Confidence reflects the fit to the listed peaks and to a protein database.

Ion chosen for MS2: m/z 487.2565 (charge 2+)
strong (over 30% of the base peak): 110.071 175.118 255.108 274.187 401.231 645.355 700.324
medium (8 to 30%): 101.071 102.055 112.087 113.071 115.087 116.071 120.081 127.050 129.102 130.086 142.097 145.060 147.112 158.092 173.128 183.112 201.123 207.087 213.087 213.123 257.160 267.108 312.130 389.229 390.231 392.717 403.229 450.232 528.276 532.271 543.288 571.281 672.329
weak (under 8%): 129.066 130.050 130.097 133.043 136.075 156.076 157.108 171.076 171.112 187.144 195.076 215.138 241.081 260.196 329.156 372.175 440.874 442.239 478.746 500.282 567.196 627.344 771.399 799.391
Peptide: [Carbamidomethyl]-DRLEEVR
Confidence: 80%
Lower-ranked matches: D[Carbamidomethyl]RLEEVR - 10%
Too few site-determining ions to place the modification firmly.
Matched peaks for the leading candidate: 175.118 -> y1, 274.187 -> y2, 403.229 -> y3, 532.271 -> y4, 645.355 -> y5, 401.231 -> y6++, 329.156 -> b2, 442.239 -> b3, 571.281 -> b4, 700.324 -> b5, 799.391 -> b6, 157.108 -> y1-H2O, 158.092 -> y1-NH3, 257.160 -> y2-NH3, 627.344 -> y5-H2O, 392.717 -> y6-NH3++, 312.130 -> b2-NH3, 145.060 -> a1, 543.288 -> a4, 672.329 -> a5, 771.399 -> a6, 478.746 -> precursor-NH3++, 372.175 -> internal LEE, 528.276 -> internal RLEE, 102.055 -> immonium E, 112.087 -> immonium R-NH3

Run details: Derived from Rattus norvegicus. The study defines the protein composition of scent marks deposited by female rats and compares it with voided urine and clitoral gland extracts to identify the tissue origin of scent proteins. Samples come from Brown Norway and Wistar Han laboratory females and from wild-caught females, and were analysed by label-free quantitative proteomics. Recorded for this sample: method: nanoLC-MS/MS, data-dependent acquisition, label-free. Protease: trypsin.